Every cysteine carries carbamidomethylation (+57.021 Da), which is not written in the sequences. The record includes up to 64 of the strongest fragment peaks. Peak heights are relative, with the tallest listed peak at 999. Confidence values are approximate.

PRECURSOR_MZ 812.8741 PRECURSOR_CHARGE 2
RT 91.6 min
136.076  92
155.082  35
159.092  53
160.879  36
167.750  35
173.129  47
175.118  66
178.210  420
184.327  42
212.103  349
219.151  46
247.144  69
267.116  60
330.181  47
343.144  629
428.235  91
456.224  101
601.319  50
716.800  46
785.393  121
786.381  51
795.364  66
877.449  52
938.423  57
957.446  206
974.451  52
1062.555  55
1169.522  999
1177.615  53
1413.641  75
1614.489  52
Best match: PNMIPDGDFNSYVR
Match confidence: 90%
Modifications: none
Calculated monoisotopic mass: 1623.7351 Da
Precursor error: -0.9 ppm
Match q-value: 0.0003
Specificity: one end was not made by the enzyme
Peak labels: 175.118 (y1) | 785.393 (y6) | 957.446 (y8) | 1169.522 (y10) | 1413.641 (y12) | 212.103 (b2) | 343.144 (b3) | 456.224 (b4) | 428.235 (a4) | 136.076 (immonium Y)

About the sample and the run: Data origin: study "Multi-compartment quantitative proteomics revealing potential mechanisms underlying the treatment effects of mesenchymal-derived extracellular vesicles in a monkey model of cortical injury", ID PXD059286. The origin of the sample is Macaca mulatta. Protease: trypsin. Peptides were fragmented with HCD and the spectra were recorded on Orbitrap Fusion Lumos.